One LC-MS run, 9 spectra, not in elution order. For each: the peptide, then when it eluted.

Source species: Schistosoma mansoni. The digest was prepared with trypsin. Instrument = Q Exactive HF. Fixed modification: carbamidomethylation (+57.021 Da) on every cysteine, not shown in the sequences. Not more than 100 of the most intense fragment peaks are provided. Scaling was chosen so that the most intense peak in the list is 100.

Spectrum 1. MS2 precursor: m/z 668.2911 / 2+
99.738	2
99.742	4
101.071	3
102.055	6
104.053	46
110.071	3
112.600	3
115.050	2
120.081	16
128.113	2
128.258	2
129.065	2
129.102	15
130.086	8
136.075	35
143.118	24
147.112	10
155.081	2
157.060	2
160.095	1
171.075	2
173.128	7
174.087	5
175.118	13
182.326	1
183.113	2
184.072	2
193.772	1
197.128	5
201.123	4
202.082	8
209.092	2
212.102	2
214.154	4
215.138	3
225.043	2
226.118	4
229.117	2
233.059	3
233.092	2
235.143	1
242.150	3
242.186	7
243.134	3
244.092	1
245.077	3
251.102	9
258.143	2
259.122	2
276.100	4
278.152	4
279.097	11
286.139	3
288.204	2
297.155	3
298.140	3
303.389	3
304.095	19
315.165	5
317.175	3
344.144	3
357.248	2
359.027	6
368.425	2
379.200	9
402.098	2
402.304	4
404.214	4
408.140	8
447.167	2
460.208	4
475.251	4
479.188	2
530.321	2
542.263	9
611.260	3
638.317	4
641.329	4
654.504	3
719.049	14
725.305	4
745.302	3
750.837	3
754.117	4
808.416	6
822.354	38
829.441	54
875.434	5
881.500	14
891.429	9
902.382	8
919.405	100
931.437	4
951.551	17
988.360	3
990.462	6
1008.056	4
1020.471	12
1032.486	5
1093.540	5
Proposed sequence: DGMLPPNFCER [near certain]
Explained peaks: 175.118 is y1 +R | 611.260 is y4 +FCE | 725.305 is y5 +N | 822.354 is y6 +P | 919.405 is y7 +P | 460.208 is y7++ | 1032.486 is y8 +L | 304.095 is b3 +DGM | 447.167 is y3-NH3 | 902.382 is y7-NH3 | 276.100 is a3 | 102.055 is imm E | 104.053 is imm M | 120.081 is imm F
Probable second peptide in the scan: QLGLDGLYAGAEK (2+, m/z 667.85): 147.112 is y1 | 242.150 is b2 | 404.214 is y4 | 475.251 is y5 | 638.317 is y6 | 808.416 is y8
RT: 54.2 min

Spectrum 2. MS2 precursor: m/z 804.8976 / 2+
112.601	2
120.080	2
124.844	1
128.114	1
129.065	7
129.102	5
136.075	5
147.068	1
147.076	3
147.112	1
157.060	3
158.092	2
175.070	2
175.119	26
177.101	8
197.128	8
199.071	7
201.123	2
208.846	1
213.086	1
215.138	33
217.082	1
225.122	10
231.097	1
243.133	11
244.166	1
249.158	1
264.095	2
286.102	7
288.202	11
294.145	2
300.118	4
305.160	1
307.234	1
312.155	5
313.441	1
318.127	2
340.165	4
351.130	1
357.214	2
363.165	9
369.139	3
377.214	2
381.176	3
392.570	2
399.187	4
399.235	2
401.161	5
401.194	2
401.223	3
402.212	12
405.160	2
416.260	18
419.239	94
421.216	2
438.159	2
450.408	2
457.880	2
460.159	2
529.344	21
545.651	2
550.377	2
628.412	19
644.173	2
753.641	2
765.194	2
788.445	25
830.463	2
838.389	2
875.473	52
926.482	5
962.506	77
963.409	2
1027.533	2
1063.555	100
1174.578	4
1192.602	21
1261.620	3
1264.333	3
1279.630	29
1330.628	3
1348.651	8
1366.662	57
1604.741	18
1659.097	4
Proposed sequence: ELSSETSSCVLQIR [near certain]
Explained peaks: 175.119 is y1 +R | 288.202 is y2 +I | 416.260 is y3 +Q | 529.344 is y4 +L | 628.412 is y5 +V | 788.445 is y6 +C | 875.473 is y7 +S | 962.506 is y8 +S | 1063.555 is y9 +T | 1192.602 is y10 +E | 1279.630 is y11 +S | 1366.662 is y12 +S | 243.133 is b2 +EL | 158.092 is y1-NH3 | 399.235 is y3-NH3 | 1174.578 is y10-H2O | 1261.620 is y11-H2O | 1348.651 is y12-H2O | 225.122 is b2-H2O | 312.155 is b3-H2O | 399.187 is b4-H2O | 215.138 is a2 | 147.076 is internal SS-CO | 157.060 is internal SS-H2O | 175.070 is internal SS | 199.071 is internal SE-H2O | 201.123 is internal LS | 213.086 is internal ET-H2O | 217.082 is internal SE | 231.097 is internal ET | 300.118 is internal SET-H2O | 318.127 is internal SET | 405.160 is internal SSET
RT: 48.1 min

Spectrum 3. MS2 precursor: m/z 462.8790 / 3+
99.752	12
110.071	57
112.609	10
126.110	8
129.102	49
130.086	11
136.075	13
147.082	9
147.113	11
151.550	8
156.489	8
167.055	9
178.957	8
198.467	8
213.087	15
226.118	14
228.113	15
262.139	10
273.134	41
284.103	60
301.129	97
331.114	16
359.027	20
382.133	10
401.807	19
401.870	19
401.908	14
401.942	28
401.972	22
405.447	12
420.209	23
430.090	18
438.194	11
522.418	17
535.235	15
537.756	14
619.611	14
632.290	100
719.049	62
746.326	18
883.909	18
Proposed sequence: YHPDKNPDSADK [near certain]
Explained peaks: 147.113 is y1 +K | 262.139 is y2 +D | 420.209 is y4 +SA | 535.235 is y5 +D | 632.290 is y6 +P | 746.326 is y7 +N | 301.129 is b2 +YH | 129.102 is y1-H2O | 130.086 is y1-NH3 | 273.134 is a2 | 213.087 is internal PD | 110.071 is imm H | 136.075 is imm Y
RT: 16.6 min

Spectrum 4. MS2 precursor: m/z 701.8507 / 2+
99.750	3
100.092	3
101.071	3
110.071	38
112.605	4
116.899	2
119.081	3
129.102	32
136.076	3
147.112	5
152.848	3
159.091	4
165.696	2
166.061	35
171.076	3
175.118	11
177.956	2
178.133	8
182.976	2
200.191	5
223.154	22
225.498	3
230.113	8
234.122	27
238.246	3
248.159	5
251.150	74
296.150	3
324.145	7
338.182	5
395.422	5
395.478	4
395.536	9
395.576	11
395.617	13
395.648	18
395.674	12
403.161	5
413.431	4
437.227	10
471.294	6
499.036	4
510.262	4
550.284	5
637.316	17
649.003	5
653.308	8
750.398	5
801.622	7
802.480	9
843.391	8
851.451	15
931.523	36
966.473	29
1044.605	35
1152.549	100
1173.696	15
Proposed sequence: LHWDTLSTSNTK [near certain]
Explained peaks: 147.112 is y1 +K | 248.159 is y2 +T | 550.284 is y5 +TSN | 637.316 is y6 +S | 750.398 is y7 +L | 851.451 is y8 +T | 966.473 is y9 +D | 1152.549 is y10 +W | 251.150 is b2 +LH | 437.227 is b3 +W | 653.308 is b5 +DT | 129.102 is y1-H2O | 223.154 is a2 | 296.150 is internal HW-CO | 324.145 is internal HW | 403.161 is internal WDT | 110.071 is imm H | 159.091 is imm W
RT: 39.2 min

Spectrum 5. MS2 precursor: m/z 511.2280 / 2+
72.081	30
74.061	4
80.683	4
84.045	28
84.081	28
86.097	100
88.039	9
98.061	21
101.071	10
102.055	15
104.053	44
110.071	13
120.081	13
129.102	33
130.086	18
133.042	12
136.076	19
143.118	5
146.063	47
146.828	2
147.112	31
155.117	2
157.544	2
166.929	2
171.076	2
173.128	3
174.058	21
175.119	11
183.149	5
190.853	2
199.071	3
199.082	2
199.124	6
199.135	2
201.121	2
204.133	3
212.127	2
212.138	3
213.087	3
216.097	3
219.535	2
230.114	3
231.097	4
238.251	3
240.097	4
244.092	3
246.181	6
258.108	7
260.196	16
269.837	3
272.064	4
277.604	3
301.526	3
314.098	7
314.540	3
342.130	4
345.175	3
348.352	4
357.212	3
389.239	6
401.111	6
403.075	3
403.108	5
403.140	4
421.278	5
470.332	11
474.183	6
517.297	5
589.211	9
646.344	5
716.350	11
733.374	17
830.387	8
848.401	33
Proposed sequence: [Acetyl]-MDSEQEIK [near certain]
Explained peaks: 147.112 is y1 +K | 260.196 is y2 +I | 389.239 is y3 +E | 517.297 is y4 +Q | 646.344 is y5 +E | 733.374 is y6 +S | 848.401 is y7 +D | 174.058 is b1 +[Acetyl]-M | 129.102 is y1-H2O | 130.086 is y1-NH3 | 716.350 is y6-NH3 | 830.387 is y7-H2O | 146.063 is a1 | 230.114 is internal EQ-CO | 240.097 is internal EQ-H2O | 258.108 is internal EQ | 474.183 is internal SEQE | 84.045 is imm E-H2O | 84.081 is imm K-NH3 | 86.097 is imm L/I | 88.039 is imm D | 101.071 is imm Q | 102.055 is imm E | 104.053 is imm M
RT: 39.7 min

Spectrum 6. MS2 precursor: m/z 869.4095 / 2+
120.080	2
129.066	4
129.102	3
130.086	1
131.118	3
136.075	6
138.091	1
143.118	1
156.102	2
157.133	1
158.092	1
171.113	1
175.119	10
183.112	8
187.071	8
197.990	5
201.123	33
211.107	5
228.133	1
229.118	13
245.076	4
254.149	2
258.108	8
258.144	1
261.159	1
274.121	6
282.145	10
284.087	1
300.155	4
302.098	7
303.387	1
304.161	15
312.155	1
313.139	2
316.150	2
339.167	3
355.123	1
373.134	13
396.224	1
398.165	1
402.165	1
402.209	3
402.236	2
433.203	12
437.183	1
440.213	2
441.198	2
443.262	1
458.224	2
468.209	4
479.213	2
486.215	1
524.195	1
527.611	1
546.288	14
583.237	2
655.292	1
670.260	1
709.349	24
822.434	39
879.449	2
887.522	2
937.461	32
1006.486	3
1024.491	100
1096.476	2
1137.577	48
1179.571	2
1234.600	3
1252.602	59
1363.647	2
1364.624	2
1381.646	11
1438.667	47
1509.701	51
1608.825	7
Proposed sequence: EVAGEDLSDLYLEER [near certain]
Explained peaks: 175.119 is y1 +R | 304.161 is y2 +E | 433.203 is y3 +E | 546.288 is y4 +L | 709.349 is y5 +Y | 822.434 is y6 +L | 937.461 is y7 +D | 1024.491 is y8 +S | 1137.577 is y9 +L | 1252.602 is y10 +D | 1381.646 is y11 +E | 1438.667 is y12 +G | 1509.701 is y13 +A | 229.118 is b2 +EV | 300.155 is b3 +A | 486.215 is b5 +GE | 158.092 is y1-NH3 | 1006.486 is y8-H2O | 1234.600 is y10-H2O | 1363.647 is y11-H2O | 1364.624 is y11-NH3 | 211.107 is b2-H2O | 282.145 is b3-H2O | 339.167 is b4-H2O | 468.209 is b5-H2O | 583.237 is b6-H2O | 201.123 is a2 | 458.224 is a5 | 129.066 is internal AG | 143.118 is internal VA-CO | 171.113 is internal VA | 187.071 is internal GE | 228.133 is internal VAG | 245.076 is internal ED | 258.108 is internal AGE | 284.087 is internal GED-H2O | 302.098 is internal GED | 316.150 is internal DLS | 373.134 is internal AGED | 479.213 is internal SDLY | 136.075 is imm Y
RT: 61.2 min

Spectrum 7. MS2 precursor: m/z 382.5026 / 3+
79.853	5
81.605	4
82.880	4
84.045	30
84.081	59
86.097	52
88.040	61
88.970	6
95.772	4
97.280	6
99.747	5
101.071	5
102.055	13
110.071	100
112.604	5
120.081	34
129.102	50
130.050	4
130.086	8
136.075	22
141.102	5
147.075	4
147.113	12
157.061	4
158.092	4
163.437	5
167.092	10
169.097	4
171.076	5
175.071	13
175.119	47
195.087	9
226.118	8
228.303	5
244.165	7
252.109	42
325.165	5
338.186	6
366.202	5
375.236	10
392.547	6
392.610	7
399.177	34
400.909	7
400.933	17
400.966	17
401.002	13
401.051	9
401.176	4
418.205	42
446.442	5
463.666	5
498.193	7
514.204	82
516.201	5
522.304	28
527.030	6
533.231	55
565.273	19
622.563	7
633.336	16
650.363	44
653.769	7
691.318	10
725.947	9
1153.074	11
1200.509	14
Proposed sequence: HNFDVDNER [near certain]
Explained peaks: 175.119 is y1 +R | 418.205 is y3 +NE | 533.231 is y4 +D | 252.109 is b2 +HN | 399.177 is b3 +F | 514.204 is b4 +D | 158.092 is y1-NH3 | 401.176 is y3-NH3 | 516.201 is y4-NH3 | 84.045 is imm E-H2O | 88.040 is imm D | 102.055 is imm E | 110.071 is imm H | 120.081 is imm F
Probable second peptide in the scan: DSTGHQFVTR (3+, m/z 383.19): 375.236 is y3 | 498.193 is b5 | 522.304 is y4 | 650.363 is y5
RT: 23.7 min

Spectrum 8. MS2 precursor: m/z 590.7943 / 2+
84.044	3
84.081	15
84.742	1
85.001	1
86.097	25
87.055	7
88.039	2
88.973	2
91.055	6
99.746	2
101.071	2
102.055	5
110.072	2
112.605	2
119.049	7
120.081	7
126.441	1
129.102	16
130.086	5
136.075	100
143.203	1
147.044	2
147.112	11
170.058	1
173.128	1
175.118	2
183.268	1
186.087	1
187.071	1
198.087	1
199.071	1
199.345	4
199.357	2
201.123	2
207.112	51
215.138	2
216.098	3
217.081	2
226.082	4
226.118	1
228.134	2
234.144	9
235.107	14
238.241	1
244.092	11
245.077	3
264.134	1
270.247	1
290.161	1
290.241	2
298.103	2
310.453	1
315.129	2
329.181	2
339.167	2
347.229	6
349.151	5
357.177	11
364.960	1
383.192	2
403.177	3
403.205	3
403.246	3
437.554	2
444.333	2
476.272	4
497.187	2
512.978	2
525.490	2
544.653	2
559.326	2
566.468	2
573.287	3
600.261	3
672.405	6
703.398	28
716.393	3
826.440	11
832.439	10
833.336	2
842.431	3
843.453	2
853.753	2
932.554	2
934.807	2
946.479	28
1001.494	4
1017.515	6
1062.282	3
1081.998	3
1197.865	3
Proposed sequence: YANELNELSK [near certain]
Explained peaks: 147.112 is y1 +K | 234.144 is y2 +S | 347.229 is y3 +L | 476.272 is y4 +E | 703.398 is y6 +LN | 832.439 is y7 +E | 946.479 is y8 +N | 1017.515 is y9 +A | 235.107 is b2 +YA | 349.151 is b3 +N | 129.102 is y1-H2O | 130.086 is y1-NH3 | 573.287 is y5-NH3 | 207.112 is a2 | 173.128 is internal LS-CO | 186.087 is internal AN | 201.123 is internal LS | 216.098 is internal NE-CO | 226.082 is internal NE-H2O | 228.134 is internal LN | 244.092 is internal NE | 315.129 is internal ANE | 339.167 is internal NEL-H2O | 357.177 is internal NEL | 84.044 is imm E-H2O | 84.081 is imm K-NH3 | 86.097 is imm L/I | 87.055 is imm N | 102.055 is imm E | 136.075 is imm Y
RT: 38.6 min

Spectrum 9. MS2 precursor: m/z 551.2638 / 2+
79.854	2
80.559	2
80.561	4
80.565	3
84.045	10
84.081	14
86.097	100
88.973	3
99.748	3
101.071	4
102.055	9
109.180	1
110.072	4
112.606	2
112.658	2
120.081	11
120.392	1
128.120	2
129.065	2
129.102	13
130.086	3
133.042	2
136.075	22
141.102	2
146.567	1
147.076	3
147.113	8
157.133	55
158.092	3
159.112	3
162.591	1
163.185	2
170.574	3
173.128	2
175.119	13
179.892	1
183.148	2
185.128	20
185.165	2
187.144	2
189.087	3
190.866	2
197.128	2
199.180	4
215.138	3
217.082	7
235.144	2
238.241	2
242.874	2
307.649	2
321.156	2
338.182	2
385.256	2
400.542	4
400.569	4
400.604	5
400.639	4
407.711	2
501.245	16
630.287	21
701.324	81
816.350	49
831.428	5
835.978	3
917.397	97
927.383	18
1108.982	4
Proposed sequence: ALTDAEYYR [near certain]
Explained peaks: 175.119 is y1 +R | 338.182 is y2 +Y | 501.245 is y3 +Y | 630.287 is y4 +E | 701.324 is y5 +A | 816.350 is y6 +D | 917.397 is y7 +T | 185.128 is b2 +AL | 158.092 is y1-NH3 | 321.156 is y2-NH3 | 157.133 is a2 | 187.144 is internal LT-CO | 189.087 is internal TD-CO | 197.128 is internal LT-H2O | 215.138 is internal LT | 217.082 is internal TD | 84.045 is imm E-H2O | 86.097 is imm L/I | 102.055 is imm E | 136.075 is imm Y
RT: 37.9 min